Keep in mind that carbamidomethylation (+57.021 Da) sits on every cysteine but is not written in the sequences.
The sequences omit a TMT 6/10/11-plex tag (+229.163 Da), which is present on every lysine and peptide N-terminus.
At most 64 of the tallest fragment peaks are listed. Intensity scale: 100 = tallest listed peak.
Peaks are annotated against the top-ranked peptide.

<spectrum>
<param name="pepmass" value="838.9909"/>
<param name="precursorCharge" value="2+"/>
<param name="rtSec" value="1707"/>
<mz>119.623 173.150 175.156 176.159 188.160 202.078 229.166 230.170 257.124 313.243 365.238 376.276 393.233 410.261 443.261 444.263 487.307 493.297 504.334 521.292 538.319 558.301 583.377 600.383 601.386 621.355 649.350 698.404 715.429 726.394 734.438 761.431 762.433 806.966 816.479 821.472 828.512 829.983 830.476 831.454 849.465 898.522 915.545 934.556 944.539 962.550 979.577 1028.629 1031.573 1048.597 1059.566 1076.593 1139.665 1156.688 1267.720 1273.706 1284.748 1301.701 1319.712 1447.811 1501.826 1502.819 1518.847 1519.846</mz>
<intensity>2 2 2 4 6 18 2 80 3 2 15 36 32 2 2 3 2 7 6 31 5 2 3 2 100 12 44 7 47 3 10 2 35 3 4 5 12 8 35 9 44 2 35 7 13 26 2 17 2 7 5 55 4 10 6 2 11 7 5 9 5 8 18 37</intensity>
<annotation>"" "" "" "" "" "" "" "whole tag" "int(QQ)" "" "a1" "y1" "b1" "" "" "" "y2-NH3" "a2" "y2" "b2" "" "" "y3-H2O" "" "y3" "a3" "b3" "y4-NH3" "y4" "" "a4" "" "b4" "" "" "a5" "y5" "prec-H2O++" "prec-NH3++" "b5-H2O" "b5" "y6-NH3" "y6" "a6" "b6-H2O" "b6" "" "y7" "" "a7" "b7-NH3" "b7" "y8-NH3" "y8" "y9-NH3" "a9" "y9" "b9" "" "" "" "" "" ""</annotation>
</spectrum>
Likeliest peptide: YQQLSINPQK
Probability correct: 0.99
Also possible: none close
Order not shown by the fragments: none

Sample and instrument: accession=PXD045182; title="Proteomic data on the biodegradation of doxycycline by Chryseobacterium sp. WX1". Sample species: Chryseobacterium sp. P567. Sample conditions: strain: WX1; material: cells; time: 24 h; medium: doxycycline degradation medium. The digesting enzyme was trypsin. The mass spectrometer used was Orbitrap Exploris 480, with HCD as the fragmentation method.